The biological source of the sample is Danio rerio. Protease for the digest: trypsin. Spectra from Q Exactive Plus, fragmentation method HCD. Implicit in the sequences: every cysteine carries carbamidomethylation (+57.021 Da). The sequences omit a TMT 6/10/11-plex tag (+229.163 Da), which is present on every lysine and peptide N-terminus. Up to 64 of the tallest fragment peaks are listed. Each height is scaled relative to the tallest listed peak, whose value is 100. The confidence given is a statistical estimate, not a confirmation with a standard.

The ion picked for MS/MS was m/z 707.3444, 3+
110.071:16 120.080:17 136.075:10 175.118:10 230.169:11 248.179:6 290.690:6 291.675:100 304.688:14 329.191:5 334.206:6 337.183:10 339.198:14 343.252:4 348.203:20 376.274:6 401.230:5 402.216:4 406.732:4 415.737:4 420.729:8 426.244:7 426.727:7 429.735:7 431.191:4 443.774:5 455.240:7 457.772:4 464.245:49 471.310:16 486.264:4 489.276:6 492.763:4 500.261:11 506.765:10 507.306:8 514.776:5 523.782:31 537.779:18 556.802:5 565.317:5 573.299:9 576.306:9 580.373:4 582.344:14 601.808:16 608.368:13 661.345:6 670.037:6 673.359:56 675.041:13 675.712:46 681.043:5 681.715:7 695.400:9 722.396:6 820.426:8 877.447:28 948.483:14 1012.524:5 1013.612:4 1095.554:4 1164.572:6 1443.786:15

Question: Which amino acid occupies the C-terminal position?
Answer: The residue is arginine (R).

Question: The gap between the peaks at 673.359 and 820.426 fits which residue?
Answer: Delta = 147.067; match: phenylalanine (F) (residue mass 147.068).

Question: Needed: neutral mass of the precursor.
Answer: 2119.011 Da, i.e. (m/z − 1.00728) × 3.

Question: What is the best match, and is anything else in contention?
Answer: LQHSYS[Phospho]FAGFPSSGGLR
Estimated confidence: 98%

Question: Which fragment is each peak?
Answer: y1+ (175.12), y5+ (489.28), y6+ (576.31), y7+ (673.36), y7++ (337.18), y8+ (820.43), y9+ (877.45), y10+ (948.48), y11+ (1095.55), b1+ (343.25), b2+ (471.31), b3+ (608.37), b3++ (304.69), b4+ (695.40), b4++ (348.20), b5++ (429.74), y12-H3PO4+ (1164.57), b4-H2O++ (339.20), b5-H2O++ (420.73), b6-H3PO4++ (464.25), b7-H3PO4++ (537.78), b8-H3PO4++ (573.30), b9-H3PO4++ (601.81), a3+ (580.37), immonium H (110.07), immonium F (120.08), immonium Y (136.08), tag ion (230.17)

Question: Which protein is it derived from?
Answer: mRNA decay activator protein ZFP36 (zfp36l1a, F1RCP3), residues 233 to 249.

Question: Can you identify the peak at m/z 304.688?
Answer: The peak at m/z 304.688 is assigned to b3++, which represents the first 3 residues (LQH), charge 2+.